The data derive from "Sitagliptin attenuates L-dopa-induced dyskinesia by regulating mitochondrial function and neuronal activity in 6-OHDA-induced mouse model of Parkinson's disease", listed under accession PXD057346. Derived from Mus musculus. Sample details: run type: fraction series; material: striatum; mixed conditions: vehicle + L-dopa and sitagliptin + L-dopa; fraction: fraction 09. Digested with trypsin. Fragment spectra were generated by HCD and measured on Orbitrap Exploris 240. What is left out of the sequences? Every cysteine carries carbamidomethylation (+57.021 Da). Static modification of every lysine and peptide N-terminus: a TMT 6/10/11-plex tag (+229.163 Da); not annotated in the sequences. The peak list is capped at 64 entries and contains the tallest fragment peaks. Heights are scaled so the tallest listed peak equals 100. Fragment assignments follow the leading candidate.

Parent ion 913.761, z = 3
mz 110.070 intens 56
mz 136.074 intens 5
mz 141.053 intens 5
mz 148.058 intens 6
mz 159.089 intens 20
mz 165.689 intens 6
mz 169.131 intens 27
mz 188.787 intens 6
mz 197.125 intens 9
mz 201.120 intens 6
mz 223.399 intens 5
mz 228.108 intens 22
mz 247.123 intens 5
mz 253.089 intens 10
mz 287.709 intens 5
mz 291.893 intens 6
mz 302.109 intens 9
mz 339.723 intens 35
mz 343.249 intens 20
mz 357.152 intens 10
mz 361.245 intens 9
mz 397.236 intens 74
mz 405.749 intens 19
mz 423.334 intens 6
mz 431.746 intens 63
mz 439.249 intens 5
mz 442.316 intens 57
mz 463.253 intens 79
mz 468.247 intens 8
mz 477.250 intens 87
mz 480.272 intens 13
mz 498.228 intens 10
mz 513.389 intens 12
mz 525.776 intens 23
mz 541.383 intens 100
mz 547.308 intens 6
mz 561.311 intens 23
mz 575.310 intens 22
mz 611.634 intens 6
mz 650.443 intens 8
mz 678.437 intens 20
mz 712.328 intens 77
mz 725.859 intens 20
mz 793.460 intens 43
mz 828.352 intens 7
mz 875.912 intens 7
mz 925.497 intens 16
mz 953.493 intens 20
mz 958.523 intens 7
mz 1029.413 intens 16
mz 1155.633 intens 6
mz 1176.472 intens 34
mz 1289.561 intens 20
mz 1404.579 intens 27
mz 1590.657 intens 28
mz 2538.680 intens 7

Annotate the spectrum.
110.07 = H immonium; 136.07 = Y immonium; 159.09 = W immonium; 169.13 = int PV-CO; 197.13 = int PV; 253.09 = int HD; 302.11 = int WD; 339.72 = b4++; 343.25 = b1; 357.15 = int CPV; 397.24 = b5++; 442.32 = b2; 468.25 = b6-H2O++; 477.25 = b6++; 498.23 = int PVWD; 513.39 = a3; 525.78 = b7++; 541.38 = b3; 575.31 = b8++; 650.44 = a4; 678.44 = b4; 712.33 = y5; 725.86 = b10++; 793.46 = b5; 925.50 = a6; 953.49 = b6; 1029.41 = y8; 1176.47 = y9; 1289.56 = y10; 1404.58 = y11; 1590.66 = y12

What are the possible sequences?
1. LVVHDCPVWDIFDSDWYTSR | firm

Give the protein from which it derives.
Rho-related BTB domain-containing protein 3 (Rhobtb3, Q9CTN4), residues 68 to 87.

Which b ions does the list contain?
b1, b2, b3, b4, b5, b6, b7, b8 and b10.

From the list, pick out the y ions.
y5, y8, y9, y10, y11 and y12.

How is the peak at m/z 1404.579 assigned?
The peak at m/z 1404.579 is assigned to y11, which represents the last 11 residues (DIFDSDWYTSR), charge 1+.